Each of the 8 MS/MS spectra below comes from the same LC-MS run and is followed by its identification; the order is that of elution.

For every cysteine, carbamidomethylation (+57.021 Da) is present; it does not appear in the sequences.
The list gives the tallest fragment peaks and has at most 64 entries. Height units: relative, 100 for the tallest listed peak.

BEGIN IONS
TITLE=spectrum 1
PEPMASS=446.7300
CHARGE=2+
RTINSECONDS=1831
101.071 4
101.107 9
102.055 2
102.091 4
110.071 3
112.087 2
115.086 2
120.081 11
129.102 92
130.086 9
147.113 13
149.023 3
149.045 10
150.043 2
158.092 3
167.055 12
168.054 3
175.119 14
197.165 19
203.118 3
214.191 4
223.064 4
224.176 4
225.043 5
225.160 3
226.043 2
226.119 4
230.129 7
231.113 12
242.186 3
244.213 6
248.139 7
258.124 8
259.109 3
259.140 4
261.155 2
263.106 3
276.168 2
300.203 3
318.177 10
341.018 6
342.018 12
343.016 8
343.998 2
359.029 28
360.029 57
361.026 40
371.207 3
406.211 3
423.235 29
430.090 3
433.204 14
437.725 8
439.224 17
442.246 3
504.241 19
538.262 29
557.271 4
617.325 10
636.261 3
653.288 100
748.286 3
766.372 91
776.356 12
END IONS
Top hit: QFIDQNK (0.90)
Fragment ions:
| m/z | ion |
|---|---|
| 129.102 | y1-H2O |
| 504.241 | b4 |
| 147.113 | y1 |
| 120.081 | Imm-F |
| 617.325 | y5 |
| 130.086 | y1-NH3 |
| 101.107 | Imm-K |
| 258.124 | b2-H2O |
| 437.725 | prec-H2O++ |
| 248.139 | a2 |
| 101.071 | a1 |
| 371.207 | b3-H2O |
| 259.109 | b2-NH3 |
| 261.155 | y2 |

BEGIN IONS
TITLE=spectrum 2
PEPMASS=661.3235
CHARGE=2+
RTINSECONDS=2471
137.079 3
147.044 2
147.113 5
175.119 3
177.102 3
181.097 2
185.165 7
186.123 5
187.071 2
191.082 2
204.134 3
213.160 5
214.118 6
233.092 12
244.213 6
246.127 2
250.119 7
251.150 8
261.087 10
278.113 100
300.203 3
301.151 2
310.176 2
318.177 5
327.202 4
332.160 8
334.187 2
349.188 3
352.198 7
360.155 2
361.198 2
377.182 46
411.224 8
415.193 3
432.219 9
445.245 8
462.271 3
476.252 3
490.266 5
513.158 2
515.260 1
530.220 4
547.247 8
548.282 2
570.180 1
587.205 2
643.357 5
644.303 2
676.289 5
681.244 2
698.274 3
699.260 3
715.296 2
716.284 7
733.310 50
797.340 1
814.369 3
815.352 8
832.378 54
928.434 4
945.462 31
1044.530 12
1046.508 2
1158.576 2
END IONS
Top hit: YNVIVGEDNNGK (0.99)
Fragment ions:
| m/z | ion |
|---|---|
| 278.113 | b2 |
| 832.378 | y8 |
| 733.310 | y7 |
| 377.182 | b3 |
| 945.462 | y9 |
| 1044.530 | y10 |
| 261.087 | b2-NH3 |
| 432.219 | y4 |
| 547.247 | y5 |
| 815.352 | y8-NH3 |
| 250.119 | a2 |
| 185.165 | int(VI-CO) |
| 716.284 | y7-NH3 |
| 214.118 | int(NV) |
| 213.160 | int(VI) |
| 318.177 | y3 |
| 676.289 | y6 |
| 186.123 | y2-H2O |
| 147.113 | y1 |
| 490.266 | b4 |
| 327.202 | int(NVI) |
| 530.220 | y5-NH3 |
| 928.434 | y9-NH3 |
| 415.193 | y4-NH3 |
| 204.134 | y2 |
| 349.188 | a3 |
| 814.369 | y8-H2O |
| 462.271 | a4 |
| 301.151 | y3-NH3 |
| 715.296 | y7-H2O |
| 360.155 | b3-NH3 |
| 1158.576 | y11 |
| 187.071 | int(GE) |

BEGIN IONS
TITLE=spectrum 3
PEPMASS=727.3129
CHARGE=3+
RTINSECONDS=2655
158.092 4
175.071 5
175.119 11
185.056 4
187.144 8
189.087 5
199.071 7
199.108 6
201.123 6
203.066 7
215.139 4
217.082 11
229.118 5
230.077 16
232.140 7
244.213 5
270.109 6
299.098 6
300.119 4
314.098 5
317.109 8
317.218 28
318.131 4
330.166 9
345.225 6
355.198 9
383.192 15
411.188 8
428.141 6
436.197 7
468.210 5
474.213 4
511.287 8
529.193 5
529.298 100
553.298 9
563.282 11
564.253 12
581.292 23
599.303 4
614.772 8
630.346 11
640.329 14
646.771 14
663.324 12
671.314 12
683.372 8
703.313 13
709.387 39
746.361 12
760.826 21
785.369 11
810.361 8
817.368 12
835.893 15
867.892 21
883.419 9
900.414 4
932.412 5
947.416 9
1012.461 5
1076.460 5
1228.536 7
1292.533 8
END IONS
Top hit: GGDSETLDLSEEHM[Oxidation]VQCTR (0.99)
Fragment ions:
| m/z | ion |
|---|---|
| 867.892 | y14++ |
| 760.826 | y12++ |
| 230.077 | b3 |
| 835.893 | y14-CH4SO++ |
| 646.771 | y10++ |
| 703.313 | y11++ |
| 564.253 | y4 |
| 746.361 | y6-CH4SO |
| 817.368 | y13++ |
| 663.324 | y5 |
| 671.314 | y11-CH4SO++ |
| 785.369 | y13-CH4SO++ |
| 175.119 | y1 |
| 330.166 | int(TLD) |
| 947.416 | y7 |
| 883.419 | y7-CH4SO |
| 810.361 | y6 |
| 1292.533 | y10 |
| 614.772 | y10-CH4SO++ |
| 317.109 | b4 |
| 436.197 | y3 |
| 1228.536 | y10-CH4SO |
| 428.141 | b5-H2O |
| 299.098 | b4-H2O |
| 1012.461 | y8-CH4SO |
| 932.412 | y15++ |
| 1076.460 | y8 |
| 529.193 | b6-H2O |
| 300.119 | int(SET-H2O) |
| 158.092 | y1-NH3 |
| 474.213 | y7++ |
| 900.414 | y15-CH4SO++ |
| 318.131 | int(SET) |

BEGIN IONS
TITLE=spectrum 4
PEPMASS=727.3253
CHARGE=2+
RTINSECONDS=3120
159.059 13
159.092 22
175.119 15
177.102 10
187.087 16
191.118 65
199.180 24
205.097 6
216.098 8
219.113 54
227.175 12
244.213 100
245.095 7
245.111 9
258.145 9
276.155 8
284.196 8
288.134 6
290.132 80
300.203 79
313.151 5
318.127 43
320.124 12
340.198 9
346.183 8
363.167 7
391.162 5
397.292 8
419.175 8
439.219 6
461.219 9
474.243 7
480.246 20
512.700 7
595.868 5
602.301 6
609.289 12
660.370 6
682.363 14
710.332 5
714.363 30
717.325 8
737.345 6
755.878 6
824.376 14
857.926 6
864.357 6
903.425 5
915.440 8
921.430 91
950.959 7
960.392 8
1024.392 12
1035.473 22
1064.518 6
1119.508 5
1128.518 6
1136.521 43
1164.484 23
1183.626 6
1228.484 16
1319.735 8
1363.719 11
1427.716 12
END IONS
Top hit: MWTNPSQEGFEK (0.99)
Fragment ions:
| m/z | ion |
|---|---|
| 921.430 | y8 |
| 290.132 | a2 |
| 318.127 | b2 |
| 1136.521 | y10 |
| 159.092 | Imm-W |
| 1035.473 | y9 |
| 480.246 | y4 |
| 824.376 | y7 |
| 609.289 | y5 |
| 461.219 | y8++ |
| 258.145 | y2-H2O |
| 276.155 | y2 |
| 419.175 | b3 |
| 737.345 | y6 |
| 903.425 | y8-H2O |
| 313.151 | int(TNP) |

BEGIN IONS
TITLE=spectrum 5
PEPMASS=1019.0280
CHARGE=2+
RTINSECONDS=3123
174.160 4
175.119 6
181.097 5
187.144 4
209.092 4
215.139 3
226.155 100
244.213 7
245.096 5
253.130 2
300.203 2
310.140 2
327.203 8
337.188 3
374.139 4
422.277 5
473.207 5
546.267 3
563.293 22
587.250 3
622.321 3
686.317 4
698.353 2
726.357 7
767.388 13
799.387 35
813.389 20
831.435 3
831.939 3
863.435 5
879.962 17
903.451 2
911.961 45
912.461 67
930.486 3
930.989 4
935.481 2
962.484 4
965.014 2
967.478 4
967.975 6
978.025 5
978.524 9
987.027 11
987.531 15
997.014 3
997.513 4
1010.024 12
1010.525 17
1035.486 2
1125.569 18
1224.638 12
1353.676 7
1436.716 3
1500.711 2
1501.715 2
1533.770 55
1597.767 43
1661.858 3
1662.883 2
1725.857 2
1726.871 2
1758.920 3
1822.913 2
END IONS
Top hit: LTPKPM[Oxidation]EVNVVSYPYQR (0.99)
Fragment ions:
| m/z | ion |
|---|---|
| 226.155 | int(PK) |
| 912.461 | y7 |
| 1533.770 | y13-CH4SO |
| 911.961 | y15++ |
| 1597.767 | y13 |
| 799.387 | y13++ |
| 563.293 | y4 |
| 813.389 | y6 |
| 1125.569 | y9 |
| 1010.525 | prec-H2O++ 13C |
| 879.962 | y15-CH4SO++ |
| 987.531 | prec-CH4SO++ 13C |
| 767.388 | y13-CH4SO++ |
| 1224.638 | y10 |
| 1010.024 | prec-H2O++ |
| 987.027 | prec-CH4SO++ |
| 327.203 | int(TPK) |
| 726.357 | y5 |
| 1353.676 | y11 |
| 175.119 | y1 |
| 863.435 | y14++ |
| 473.207 | int(PM[Oxidation]EV) |
| 422.277 | b4-H2O |
| 245.096 | int(PM[Oxidation]) |
| 686.317 | int(PM[Oxidation]EVNV) |
| 962.484 | y16++ |
| 374.139 | int(PM[Oxidation]E) |
| 930.989 | y16-CH4SO++ 13C |
| 187.144 | a2 |
| 831.939 | y14-CH4SO++ 13C |
| 215.139 | b2 |
| 1758.920 | y15-CH4SO |
| 930.486 | y16-CH4SO++ |
| 1661.858 | y14-CH4SO |
| 1436.716 | y12-CH4SO |
| 587.250 | int(PM[Oxidation]EVN) |
| 546.267 | y4-NH3 |
| 831.435 | y14-CH4SO++ |
| 903.451 | y15-NH3++ |
| 698.353 | int(PKPM[Oxidation]EV) |
| 1726.871 | y14 13C |
| 1501.715 | y12 13C |
| 1822.913 | y15 |
| 1500.711 | y12 |
| 1725.857 | y14 |

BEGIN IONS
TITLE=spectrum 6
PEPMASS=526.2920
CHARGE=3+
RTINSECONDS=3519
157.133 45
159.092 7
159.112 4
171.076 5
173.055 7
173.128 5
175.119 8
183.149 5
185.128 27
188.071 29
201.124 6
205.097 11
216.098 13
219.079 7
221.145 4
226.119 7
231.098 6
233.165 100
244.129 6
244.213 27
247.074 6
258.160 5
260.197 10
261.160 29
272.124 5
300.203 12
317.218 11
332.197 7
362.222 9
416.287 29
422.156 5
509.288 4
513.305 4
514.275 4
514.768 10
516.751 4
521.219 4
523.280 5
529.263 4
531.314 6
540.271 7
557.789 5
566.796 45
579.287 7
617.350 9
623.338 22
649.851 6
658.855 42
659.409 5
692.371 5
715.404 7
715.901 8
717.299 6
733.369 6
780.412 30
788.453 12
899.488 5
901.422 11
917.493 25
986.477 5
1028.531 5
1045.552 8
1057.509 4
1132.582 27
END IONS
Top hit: FLALSQEEKDVGIK (0.99)
Fragment ions:
| m/z | ion |
|---|---|
| 233.165 | a2 |
| 157.133 | int(LA-CO) |
| 566.796 | y10++ |
| 658.855 | y12++ |
| 416.287 | y4 |
| 261.160 | b2 |
| 1132.582 | y10 |
| 185.128 | int(LA) |
| 917.493 | y8 |
| 623.338 | y11++ |
| 216.098 | int(SQ) |
| 788.453 | y7 |
| 317.218 | y3 |
| 901.422 | b8-NH3 |
| 260.197 | y2 |
| 715.901 | y13++ 13C |
| 1045.552 | y9 |
| 332.197 | b3 |
| 715.404 | y13++ |
| 244.129 | int(KD) |
| 531.314 | y5 |
| 649.851 | y12-H2O++ |
| 201.124 | int(LS) |
| 272.124 | int(DVG) |
| 523.280 | y9++ |
| 173.128 | int(LS-CO) |
| 659.409 | y6 |
| 557.789 | y10-H2O++ |
| 899.488 | y8-H2O |
| 159.112 | y3++ |
| 514.275 | y9-H2O++ |
| 513.305 | y5-H2O |

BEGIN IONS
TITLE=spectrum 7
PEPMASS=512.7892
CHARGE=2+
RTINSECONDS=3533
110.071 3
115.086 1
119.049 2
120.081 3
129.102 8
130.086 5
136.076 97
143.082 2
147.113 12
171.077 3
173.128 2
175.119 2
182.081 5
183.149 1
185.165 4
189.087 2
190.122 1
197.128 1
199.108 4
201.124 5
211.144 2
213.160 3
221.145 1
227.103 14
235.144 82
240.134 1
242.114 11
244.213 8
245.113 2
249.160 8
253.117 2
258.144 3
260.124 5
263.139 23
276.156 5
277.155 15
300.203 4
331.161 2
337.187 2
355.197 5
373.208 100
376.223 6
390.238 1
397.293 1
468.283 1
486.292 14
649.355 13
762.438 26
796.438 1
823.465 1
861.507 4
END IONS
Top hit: YVIYIPEK (0.99)
Fragment ions:
| m/z | ion |
|---|---|
| 373.208 | y3 |
| 136.076 | Imm-Y |
| 235.144 | a2 |
| 762.438 | y6 |
| 263.139 | b2 |
| 277.155 | int(IY) |
| 227.103 | int(PE) |
| 486.292 | y4 |
| 649.355 | y5 |
| 147.113 | y1 |
| 129.102 | y1-H2O |
| 249.160 | int(IY-CO) |
| 376.223 | b3 |
| 276.156 | y2 |
| 355.197 | y3-H2O |
| 130.086 | y1-NH3 |
| 199.108 | int(PE-CO) |
| 185.165 | int(VI-CO) |
| 861.507 | y7 |
| 258.144 | y2-H2O |
| 213.160 | int(VI) |
| 211.144 | int(IP) |
| 390.238 | int(IYI) |
| 183.149 | int(IP-CO) |
| 468.283 | y4-H2O |

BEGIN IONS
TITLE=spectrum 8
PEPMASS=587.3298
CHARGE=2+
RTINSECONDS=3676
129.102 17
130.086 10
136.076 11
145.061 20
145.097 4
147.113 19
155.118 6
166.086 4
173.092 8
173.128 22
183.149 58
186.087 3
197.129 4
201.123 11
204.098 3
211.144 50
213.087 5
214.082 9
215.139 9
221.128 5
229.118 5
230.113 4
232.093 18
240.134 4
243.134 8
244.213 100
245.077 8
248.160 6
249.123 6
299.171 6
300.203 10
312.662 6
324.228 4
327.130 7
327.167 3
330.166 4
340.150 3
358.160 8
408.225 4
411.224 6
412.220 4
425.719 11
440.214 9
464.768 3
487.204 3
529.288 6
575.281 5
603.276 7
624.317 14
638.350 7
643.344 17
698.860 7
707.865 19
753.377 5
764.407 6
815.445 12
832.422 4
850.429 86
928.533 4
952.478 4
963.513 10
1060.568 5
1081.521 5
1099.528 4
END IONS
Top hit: LPIPDNLYTK (0.99)
Fragment ions:
| m/z | ion |
|---|---|
| 850.429 | y7 |
| 183.149 | a2 |
| 211.144 | b2 |
| 147.113 | y1 |
| 129.102 | y1-H2O |
| 136.076 | Imm-Y |
| 425.719 | y7++ |
| 963.513 | y8 |
| 130.086 | y1-NH3 |
| 440.214 | int(IPDN) |
| 638.350 | y5 |
| 603.276 | int(PDNLY) |
| 327.130 | int(PDN) |
| 411.224 | y3 |
| 248.160 | y2 |
| 1060.568 | y9 |
| 753.377 | y6 |
| 832.422 | y7-H2O |
| 324.228 | b3 |

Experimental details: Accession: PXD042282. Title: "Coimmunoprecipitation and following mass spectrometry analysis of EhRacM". The biological source of the sample is Entamoeba histolytica HM-1:IMSS. Sample details: strain: HM-1:IMSS; material: trophozoites; genotype: empty vector (pEhEx-HA mock); treatment: DSP crosslinking; medium: BIS medium; extract: anti-HA co-immunoprecipitation eluate. Digestion was done with trypsin. Instrument = Orbitrap Fusion Lumos.